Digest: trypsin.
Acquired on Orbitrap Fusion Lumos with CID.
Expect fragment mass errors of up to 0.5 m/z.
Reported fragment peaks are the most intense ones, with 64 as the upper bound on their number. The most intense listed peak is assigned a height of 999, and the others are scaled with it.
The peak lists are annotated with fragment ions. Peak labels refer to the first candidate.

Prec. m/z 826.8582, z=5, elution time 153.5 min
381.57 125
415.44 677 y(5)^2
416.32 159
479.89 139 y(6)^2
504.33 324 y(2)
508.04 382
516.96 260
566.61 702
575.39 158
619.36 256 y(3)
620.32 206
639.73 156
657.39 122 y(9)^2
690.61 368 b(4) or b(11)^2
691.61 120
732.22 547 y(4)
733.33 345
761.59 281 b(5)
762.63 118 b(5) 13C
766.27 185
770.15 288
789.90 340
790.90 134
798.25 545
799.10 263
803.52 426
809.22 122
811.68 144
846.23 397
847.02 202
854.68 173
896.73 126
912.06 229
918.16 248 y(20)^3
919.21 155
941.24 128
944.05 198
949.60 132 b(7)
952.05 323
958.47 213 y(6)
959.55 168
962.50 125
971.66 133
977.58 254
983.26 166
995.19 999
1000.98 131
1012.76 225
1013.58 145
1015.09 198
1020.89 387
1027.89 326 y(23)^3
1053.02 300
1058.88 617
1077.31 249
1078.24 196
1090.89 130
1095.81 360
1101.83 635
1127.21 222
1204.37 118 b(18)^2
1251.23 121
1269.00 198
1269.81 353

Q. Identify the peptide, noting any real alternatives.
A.
#1 [TMT6plex]-YIAIASTTVETTDPEK[TMT6plex]EVEPALELLEPIDQK[TMT6plex], confident, 99%

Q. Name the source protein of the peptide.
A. Rab GDP dissociation inhibitor alpha (GDI1, P31150), residues 349 to 379.

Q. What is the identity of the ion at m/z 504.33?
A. m/z 504.33: y(2), the last 2 residues (QK), charge 1+.